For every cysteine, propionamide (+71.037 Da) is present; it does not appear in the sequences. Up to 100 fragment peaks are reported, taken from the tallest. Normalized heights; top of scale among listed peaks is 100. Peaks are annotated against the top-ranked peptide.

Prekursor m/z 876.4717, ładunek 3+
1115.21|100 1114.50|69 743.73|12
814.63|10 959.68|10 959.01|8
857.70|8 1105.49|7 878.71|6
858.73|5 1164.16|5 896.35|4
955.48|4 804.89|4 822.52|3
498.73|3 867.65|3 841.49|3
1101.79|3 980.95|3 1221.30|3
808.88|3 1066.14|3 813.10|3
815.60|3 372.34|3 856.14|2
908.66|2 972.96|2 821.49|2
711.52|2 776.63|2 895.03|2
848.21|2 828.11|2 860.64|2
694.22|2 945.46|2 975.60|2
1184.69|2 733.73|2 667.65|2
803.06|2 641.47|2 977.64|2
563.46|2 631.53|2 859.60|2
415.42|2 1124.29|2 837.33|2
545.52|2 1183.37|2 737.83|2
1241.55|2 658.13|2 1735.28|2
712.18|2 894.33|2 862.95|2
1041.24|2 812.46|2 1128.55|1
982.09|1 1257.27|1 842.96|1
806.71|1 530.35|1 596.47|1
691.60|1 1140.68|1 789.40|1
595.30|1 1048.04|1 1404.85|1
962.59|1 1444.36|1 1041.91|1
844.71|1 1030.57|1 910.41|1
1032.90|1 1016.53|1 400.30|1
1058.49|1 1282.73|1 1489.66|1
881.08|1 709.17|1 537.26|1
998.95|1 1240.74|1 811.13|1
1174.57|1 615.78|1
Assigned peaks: {"959.01": "y18++", "1066.14": "y20++ +TI", "1114.50": "y21++ +P", "743.73": "y21+++", "1164.16": "y22++ +V", "776.63": "y22+++", "1221.30": "y23++ +N", "814.63": "y23+++", "711.52": "b7+"}
Assignment: SVNVPTIPGVEKPITSDKEAAEFAK 0.90
Mods: none
Chemical formula: C117H191N29O39
Intensity explained: 29%
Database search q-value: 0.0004
Protein: Pyruvate carboxylase (CPZ25_016565, A0A4V1GMD1)
Protein's organism: Eubacterium maltosivorans
Precursor neutral mass: 2626.393 Da

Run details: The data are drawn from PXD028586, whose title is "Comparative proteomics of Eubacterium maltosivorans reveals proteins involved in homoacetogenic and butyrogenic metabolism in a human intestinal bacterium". organism=Eubacterium maltosivorans. Sample conditions: material: cells; time: late exponential phase. enzyme=trypsin. Recorded with CID fragmentation (instrument: LTQ Orbitrap). Expect fragment mass errors of up to 0.5 m/z.